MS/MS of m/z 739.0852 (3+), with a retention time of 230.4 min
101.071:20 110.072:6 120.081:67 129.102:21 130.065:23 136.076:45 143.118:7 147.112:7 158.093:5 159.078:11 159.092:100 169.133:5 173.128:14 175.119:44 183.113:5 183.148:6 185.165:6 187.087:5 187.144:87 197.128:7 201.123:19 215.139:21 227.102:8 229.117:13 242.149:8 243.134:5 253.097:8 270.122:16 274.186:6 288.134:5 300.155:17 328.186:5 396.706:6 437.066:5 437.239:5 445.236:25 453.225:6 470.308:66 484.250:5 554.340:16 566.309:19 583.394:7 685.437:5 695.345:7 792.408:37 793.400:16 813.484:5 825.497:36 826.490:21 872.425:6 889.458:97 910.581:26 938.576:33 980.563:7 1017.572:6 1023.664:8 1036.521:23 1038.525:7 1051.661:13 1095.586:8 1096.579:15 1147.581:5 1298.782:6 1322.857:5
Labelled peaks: 889.46: y(7), 120.08: imm(F), 175.12: y(1), 792.41: y(6), 825.50: b(8), 938.58: b(9), 910.58: a(9), 445.24: y(7) 2+, 1036.52: y(8), 101.07: imm(Q), 566.31: y(4), 554.34: b(5), 1051.66: b(10), 1023.66: a(10), 695.35: y(5), 872.43: y(7)-NH3, 453.23: y(3), 396.71: y(6) 2+, 158.09: y(1)-NH3, 437.24: int(PPEL)
Peptide call: GRLNLLTGLLQFPPELMFR, 0.99
PTMs: none
Precursor mass error: -0.4 ppm
Explained intensity: 42%
Cleavages seen: 11 of 18
Neutral mass: 2214.234 Da
Order taken from the database: G1-L5, L6-G8, M17-F18

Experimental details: The sample material stems from Homo sapiens. Enzyme used for proteolysis: trypsin. The fragments were produced by HCD.